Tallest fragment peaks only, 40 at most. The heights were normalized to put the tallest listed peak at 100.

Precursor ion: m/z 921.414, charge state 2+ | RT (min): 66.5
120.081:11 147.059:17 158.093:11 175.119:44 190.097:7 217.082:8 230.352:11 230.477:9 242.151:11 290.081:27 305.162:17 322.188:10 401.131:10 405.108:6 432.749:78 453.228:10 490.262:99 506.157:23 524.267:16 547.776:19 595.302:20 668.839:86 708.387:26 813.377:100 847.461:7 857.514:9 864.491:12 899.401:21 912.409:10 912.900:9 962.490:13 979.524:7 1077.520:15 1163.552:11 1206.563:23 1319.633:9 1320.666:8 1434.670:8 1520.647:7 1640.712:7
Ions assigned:
mz,ion
175.119,y1+ +R
322.188,y2+ +F
453.228,y3+ +M
524.267,y4+ +A
595.302,y5+ +A
708.387,y6+ +L
864.491,y7+ +R
432.749,y7++
979.524,y8+ +D
490.262,y8++
547.776,y9++ +D
668.839,y11++ +IE
813.377,y13++ +C[+71.0371]D
217.082,b2+ +TD
506.157,b4+ +C[+71.0371]D
1520.647,b13+
158.093,y1-NH3+
305.162,y2-NH3+
847.461,y7-NH3+
962.490,y8-NH3+
1077.520,y9-NH3+
1206.563,y10-NH3+
1319.633,y11-NH3+
1434.670,y12-NH3+
912.409,precursor-H2O++
912.900,precursor-NH3++
290.081,int(DC[+71.0371])
405.108,int(DC[+71.0371]D)
120.081,imm F
Potential peptides: {"TDC[+71.0371]DIEDDRLAAMFR": "fairly high"}
From protein: Acetyl-CoA carboxylase 1 (ACACA, Q13085)
Taxon: Homo sapiens

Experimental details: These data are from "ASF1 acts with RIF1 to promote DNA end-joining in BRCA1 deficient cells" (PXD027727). Origin (species): Homo sapiens. Sample details: strain: HEK293T; material: cells; genotype: SFB tag knock-in at endogenous RIF1 N-terminus; treatment: bait: SFB-RIF1; extract: soluble fraction, tandem affinity purification. Proteins were proteolysed with trypsin. Measured on Q Exactive HF (HCD).